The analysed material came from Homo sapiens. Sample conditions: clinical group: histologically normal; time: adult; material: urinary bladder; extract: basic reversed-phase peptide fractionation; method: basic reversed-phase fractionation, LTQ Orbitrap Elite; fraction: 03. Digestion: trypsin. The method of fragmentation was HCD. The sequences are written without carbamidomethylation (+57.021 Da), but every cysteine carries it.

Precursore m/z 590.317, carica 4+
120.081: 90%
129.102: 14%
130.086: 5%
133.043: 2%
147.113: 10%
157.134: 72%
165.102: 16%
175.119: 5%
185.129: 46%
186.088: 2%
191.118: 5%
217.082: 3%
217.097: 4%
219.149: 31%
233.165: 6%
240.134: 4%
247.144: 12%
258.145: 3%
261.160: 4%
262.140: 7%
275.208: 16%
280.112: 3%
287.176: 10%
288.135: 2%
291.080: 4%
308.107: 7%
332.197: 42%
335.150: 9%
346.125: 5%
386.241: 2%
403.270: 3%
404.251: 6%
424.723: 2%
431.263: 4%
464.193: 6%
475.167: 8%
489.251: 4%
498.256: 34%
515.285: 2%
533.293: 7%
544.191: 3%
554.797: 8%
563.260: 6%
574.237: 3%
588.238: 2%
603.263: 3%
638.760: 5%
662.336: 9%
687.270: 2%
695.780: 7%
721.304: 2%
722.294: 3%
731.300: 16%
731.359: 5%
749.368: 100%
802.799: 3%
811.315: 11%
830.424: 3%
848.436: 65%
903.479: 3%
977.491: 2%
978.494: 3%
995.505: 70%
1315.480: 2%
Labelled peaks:
147.113,y1 +K
275.208,y2 +K
404.251,y3 +E
533.293,y4 +E
662.336,y5 +E
749.368,y6 +S
848.436,y7 +V
424.723,y7 2+
995.505,y8 +F
498.256,y8 2+
554.797,y9 2+ +L
129.102,y1-H2O
130.086,y1-NH3
386.241,y3-H2O
515.285,y4-H2O
258.145,y4-H2O 2+
731.359,y6-H2O
830.424,y7-H2O
977.491,y8-H2O
489.251,y8-H2O 2+
157.134,internal AL-CO
185.129,internal AL
217.082,internal SE
219.149,internal FV-CO
233.165,internal LF-CO
247.144,internal FV
261.160,internal LF
332.197,internal ALF
346.125,internal SEE
431.263,internal ALFV
475.167,internal SEEE
120.081,immonium F
978.494,y8-H2O isotope
Matches:
#1 (ac)-EELLPAQDIKALFVSEEEKK, 0.90
Mods: acetylation on the N-terminus
Formula: C106H172N24O36
Cleavages seen: 9 of 19
Protein: Complement factor B (CFB, P00751)
Position in protein: 620-639
Taxon: Homo sapiens
Precursor neutral mass: 2357.239 Da